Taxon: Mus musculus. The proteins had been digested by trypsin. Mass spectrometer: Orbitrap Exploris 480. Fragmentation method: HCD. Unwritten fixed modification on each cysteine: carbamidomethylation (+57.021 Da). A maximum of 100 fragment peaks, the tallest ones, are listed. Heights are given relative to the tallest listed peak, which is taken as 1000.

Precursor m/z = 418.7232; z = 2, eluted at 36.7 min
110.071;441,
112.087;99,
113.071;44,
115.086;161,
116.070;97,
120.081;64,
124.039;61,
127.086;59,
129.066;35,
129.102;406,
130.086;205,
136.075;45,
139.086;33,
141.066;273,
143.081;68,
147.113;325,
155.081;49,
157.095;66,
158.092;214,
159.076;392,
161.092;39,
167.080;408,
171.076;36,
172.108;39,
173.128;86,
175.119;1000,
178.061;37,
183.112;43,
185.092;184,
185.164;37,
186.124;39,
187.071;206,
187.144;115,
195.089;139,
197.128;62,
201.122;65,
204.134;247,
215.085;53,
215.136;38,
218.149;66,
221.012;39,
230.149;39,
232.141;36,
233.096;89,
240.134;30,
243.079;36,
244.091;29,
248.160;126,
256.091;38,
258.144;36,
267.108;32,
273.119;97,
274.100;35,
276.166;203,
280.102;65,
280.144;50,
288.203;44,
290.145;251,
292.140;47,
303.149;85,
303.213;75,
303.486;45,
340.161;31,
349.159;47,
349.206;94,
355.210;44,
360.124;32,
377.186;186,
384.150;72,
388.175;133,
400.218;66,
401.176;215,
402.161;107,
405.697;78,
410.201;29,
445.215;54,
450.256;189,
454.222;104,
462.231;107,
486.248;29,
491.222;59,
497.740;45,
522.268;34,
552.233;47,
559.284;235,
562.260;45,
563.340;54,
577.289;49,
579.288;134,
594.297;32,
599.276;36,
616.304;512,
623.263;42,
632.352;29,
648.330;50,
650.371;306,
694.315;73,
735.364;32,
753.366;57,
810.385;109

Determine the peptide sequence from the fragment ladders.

With m/z 418.7232 and charge 2+, the precursor has a neutral mass of 835.432 Da.

y ladder from the C-terminus, baseline water + proton = 19.018:
y1 147.113: +128.095 = K
y2 248.160: +101.047 = T
y3 349.206: +101.046 = T
y4 450.256: +101.050 = T
y5 563.340: +113.084 = L/I
y6 650.371: +87.031 = S
Spacing between the final y ion and MH+: 186.07 = possibly W, or A + D, or E + G (order not shown)

Series: b; read from: N-terminus; start: a proton (1.007):
b? 187.071: +186.064 = possibly W, or A + D, or E + G (order not shown)
b? 274.100: +87.029 = S

From these steps alone: {186.064}SLTTTK. Mass does not tell L from I, so L stands for either.

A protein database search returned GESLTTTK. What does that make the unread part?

- GE: calculated 186.064, observed 186.064
Whole peptide: calculated 835.429 Da, measured 835.432.

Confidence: very high, 99%
Annotated peaks:
y1	147.11
y2	248.16
y3	349.21
y4	450.26
y5	563.34
y6	650.37
b2	187.07
b3	274.10
y1-H2O	129.10
y1-NH3	130.09
y2-H2O	230.15
b3-H2O	256.09
a2	159.08
Probable co-eluting peptide: EMSPGHGPGETR/3 at m/z 418.85, with y1 175.12, y2 276.17, y4 462.23, y5 559.28, y6 616.30, y7 753.37, y8 810.39